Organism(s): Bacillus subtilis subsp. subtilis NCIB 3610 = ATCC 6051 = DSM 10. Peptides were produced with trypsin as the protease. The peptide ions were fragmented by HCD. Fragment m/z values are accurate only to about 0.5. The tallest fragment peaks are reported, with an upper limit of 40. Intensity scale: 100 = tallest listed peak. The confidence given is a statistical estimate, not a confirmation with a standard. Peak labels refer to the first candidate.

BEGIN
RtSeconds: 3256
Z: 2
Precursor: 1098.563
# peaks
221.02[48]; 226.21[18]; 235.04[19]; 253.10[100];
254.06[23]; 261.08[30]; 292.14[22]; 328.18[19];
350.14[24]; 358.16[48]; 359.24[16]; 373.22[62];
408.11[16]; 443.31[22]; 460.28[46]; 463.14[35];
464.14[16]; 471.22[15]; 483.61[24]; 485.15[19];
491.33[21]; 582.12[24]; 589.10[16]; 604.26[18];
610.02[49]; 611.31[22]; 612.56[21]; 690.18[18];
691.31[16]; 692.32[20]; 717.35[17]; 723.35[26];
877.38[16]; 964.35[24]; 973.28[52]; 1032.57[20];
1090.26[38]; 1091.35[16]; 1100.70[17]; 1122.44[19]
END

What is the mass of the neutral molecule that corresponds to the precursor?
With 1.00728 as the proton mass, (m/z − 1.00728) × 2 = 2195.111 Da.

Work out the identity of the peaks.
373.22 y3 +PEK | 460.28 y4 +S | 690.18 y6 +TE | 1122.44 y9 +FVW | 253.10 b2 +DH | 350.14 b3 +P | 463.14 b4 +L | 723.35 b6 +FI | 611.31 b10++ | 443.31 y4-NH3 | 235.04 b2-H2O

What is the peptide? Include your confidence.
DHPLFIHTIFVWTESPEK
Reliability: 99%

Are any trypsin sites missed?
No site was missed.

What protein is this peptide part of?
Sigma-w pathway protein YsdB (ysdB, P94520), residues 73 to 90.

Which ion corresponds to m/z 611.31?
Ion: b10++. m/z: 611.31. Corresponds to the first 10 residues (DHPLFIHTIF), charge 2+.